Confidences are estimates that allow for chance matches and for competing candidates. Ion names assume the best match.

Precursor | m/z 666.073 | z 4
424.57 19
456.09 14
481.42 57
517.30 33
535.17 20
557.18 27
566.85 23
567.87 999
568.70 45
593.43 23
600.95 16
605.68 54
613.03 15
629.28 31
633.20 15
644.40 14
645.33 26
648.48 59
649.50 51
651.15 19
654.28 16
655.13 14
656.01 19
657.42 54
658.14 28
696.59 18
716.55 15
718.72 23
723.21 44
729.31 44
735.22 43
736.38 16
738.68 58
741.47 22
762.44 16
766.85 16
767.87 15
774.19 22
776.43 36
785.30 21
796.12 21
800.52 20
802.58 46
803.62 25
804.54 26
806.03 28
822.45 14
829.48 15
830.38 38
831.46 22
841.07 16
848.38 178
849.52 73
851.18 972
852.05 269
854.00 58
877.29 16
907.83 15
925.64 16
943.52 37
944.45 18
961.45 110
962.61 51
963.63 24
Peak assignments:
mz,ion
802.58,y14++
851.18,y15++
567.87,y15+++
735.22,b6+
848.38,b7+
961.45,b8+
830.38,b7-H2O+
736.38,b6+ iso1
831.46,b7-H2O+ iso1
849.52,b7+ iso1
962.61,b8+ iso1
ID: EM(ox)TVEELLPGAFSSEDLHDERKL
Match confidence: 90%
Competing matches: none found
Formula: C114H181N29O42S | Bonds covered: 4 of 22 | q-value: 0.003 | Protein match: Cytidine deaminase (cdd, P19079) | Protein positions: 114-136 | Measured neutral mass: 2660.263 Da | Order taken from the database: E1-E6, G10-L23

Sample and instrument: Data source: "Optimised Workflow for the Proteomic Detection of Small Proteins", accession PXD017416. Biological source: Bacillus subtilis subsp. subtilis str. 168. The sample: strain: 168 trp+; material: cells (intracellular proteins); extract: Lys-C digest; method: LTQ Orbitrap Elite, CID. The spectra were recorded with CID fragmentation. Fragment masses are of low resolution, good to about 0.5 m/z.